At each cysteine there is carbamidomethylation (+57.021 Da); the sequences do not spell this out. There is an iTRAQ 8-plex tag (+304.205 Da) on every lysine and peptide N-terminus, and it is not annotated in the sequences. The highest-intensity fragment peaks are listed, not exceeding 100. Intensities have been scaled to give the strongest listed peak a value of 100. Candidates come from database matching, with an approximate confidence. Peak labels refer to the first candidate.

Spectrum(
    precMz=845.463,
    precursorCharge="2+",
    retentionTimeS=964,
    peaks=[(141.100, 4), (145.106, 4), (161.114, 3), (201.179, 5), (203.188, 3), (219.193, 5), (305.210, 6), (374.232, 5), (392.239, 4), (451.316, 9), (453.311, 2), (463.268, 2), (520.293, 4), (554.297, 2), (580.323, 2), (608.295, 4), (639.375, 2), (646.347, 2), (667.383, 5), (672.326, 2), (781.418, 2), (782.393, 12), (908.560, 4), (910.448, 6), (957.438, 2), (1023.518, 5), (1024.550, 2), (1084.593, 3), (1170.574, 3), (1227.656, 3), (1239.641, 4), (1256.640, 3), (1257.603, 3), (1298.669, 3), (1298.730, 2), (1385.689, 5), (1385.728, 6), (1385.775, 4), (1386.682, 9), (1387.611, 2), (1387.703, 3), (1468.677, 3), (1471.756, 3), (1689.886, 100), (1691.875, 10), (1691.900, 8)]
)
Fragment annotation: [(305.210, "whole tag"), (392.239, "b1"), (451.316, "y1"), (520.293, "b3"), (639.375, "a4"), (667.383, "b4"), (782.393, "b5"), (910.448, "b6"), (1023.518, "b7"), (1227.656, "y8"), (1298.669, "y9")]
Top hit: SAGFDQLSEK 99%
Theoretical neutral mass: 1688.9195 Da
Bond coverage: 8 of 9
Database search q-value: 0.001
Order not shown by the fragments: S8-E9

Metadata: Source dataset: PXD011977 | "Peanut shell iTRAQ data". Sample species: Arachis hypogaea. Experimental condition: run type: fraction series; material: shell; extract: high-pH reversed-phase peptide fraction; itraq channels: mixed treatment conditions. Digestion was done with trypsin. Mass spectrometer: TripleTOF 5600.